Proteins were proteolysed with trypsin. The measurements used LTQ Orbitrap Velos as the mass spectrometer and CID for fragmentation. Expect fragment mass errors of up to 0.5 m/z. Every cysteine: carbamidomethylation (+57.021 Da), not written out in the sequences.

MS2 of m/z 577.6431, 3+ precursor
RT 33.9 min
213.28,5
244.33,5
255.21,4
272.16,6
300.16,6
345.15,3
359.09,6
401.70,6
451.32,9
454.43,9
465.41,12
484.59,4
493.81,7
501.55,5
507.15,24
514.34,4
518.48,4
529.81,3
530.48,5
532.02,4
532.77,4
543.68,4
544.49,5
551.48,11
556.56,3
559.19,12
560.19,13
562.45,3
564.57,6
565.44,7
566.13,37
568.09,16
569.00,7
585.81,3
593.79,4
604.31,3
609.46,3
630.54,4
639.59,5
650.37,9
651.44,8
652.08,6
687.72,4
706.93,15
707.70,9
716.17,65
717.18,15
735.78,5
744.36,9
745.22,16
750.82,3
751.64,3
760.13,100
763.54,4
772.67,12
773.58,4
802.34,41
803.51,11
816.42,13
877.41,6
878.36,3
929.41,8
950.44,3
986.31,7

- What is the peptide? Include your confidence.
  LVPGM[+15.9949]TSNIGYQPLPK
Est. probability: 98%

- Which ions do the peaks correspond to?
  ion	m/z
y4	454.43
y6	745.22
y7	802.34
y10^2	559.19
y11^2	609.46
y14^2	760.13
b2	213.28
b5	514.34
b8	816.42
b9	929.41
b9^2	465.41
b10	986.31
b10^2	493.81
b14^2	744.36
b11-H2O^2	566.13
y7 13C	803.51

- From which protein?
  Putative FAD-linked oxidoreductase like protein (HYQ45_003388, A0A8I2ZWV1), residues 363 to 378; the same sequence is also encoded elsewhere (other genes: 3).